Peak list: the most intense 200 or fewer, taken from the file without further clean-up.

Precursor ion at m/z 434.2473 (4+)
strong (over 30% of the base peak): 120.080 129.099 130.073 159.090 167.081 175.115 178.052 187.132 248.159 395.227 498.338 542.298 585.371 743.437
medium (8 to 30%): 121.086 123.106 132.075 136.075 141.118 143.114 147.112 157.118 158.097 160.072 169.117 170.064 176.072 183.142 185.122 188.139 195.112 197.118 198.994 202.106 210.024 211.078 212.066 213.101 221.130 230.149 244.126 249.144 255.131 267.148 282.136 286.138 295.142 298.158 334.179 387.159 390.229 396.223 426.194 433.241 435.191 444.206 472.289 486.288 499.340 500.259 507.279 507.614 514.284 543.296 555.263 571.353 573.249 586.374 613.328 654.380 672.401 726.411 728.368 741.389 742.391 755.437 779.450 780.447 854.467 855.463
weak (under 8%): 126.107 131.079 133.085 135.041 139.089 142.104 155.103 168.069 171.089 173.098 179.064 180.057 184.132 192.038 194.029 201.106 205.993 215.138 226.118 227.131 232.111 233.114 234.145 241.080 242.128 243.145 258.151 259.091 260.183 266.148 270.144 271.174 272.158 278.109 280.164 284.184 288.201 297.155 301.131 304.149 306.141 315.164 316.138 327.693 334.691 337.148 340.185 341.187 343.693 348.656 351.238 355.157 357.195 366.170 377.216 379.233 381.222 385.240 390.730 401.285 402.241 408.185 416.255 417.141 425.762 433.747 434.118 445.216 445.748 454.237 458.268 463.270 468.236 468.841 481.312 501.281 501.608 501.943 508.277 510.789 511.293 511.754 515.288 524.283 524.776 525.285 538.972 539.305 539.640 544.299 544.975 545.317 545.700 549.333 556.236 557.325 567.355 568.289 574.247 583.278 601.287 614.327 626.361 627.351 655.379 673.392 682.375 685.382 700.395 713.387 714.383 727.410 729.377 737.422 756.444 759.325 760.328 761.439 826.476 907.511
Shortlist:
#1 TLDRDLLQH(cam)SPLLR | tentative
Identified fragments:
ion	m/z
b2+	215.14
y2-NH3+	271.17
y5-H2O++	284.18
y2+	288.20
y6-H2O++	381.22
y6++	390.23
y6++ M+1	390.73
y3+	401.29
y7-NH3++	445.75
y4-NH3+	481.31
y4+	498.34
y4+ M+1	499.34
y12+++	507.28
y12+++ M+1	507.61
y13+++	544.98
y5-H2O+	567.36
b5-H2O+	583.28
y5+	585.37
y5+ M+1	586.37
b5+	601.29
y6-H2O+	761.44
y6+	779.45
y6+ M+1	780.45
y7+	907.51

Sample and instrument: The sample is from Mus musculus. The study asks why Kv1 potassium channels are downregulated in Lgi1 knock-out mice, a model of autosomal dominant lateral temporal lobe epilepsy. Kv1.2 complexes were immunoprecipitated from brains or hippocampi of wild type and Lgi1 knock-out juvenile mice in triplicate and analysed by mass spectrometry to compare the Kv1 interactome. Recorded for this sample: extract: anti-Kv1.2 immunoprecipitate (CHAPS-solubilised). The protein sample was treated with trypsin for digestion. Mass spectrometer: Q Exactive.